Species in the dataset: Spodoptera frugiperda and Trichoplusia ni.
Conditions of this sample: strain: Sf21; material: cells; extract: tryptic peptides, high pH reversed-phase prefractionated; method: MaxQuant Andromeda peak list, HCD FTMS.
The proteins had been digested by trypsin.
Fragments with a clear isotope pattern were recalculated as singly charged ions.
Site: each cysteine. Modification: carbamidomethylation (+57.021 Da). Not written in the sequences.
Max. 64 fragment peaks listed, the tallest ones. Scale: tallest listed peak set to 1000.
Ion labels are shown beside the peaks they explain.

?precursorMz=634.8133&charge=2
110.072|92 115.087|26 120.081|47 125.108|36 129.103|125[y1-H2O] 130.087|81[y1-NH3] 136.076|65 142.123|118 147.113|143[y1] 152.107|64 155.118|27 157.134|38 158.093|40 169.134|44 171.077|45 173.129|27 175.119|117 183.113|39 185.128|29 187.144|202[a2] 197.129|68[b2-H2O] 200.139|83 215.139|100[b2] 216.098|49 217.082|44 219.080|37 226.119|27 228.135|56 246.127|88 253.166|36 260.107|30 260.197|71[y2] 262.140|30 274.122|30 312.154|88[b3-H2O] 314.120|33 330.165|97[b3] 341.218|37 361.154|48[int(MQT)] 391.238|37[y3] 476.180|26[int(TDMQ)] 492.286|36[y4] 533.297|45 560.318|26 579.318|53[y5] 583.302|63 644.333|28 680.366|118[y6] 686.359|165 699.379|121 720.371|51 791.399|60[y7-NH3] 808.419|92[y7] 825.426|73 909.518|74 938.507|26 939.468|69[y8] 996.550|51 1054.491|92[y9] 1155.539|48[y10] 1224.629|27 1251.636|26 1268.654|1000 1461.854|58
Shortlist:
#1 LTDMQTSTMIK, high, 99%
PTMs: none | Formula: C52H93N13O19S2 | Error: -2.5 ppm | Cleavages seen: 10 of 10 | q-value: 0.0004 | Residues whose order the peaks leave open: none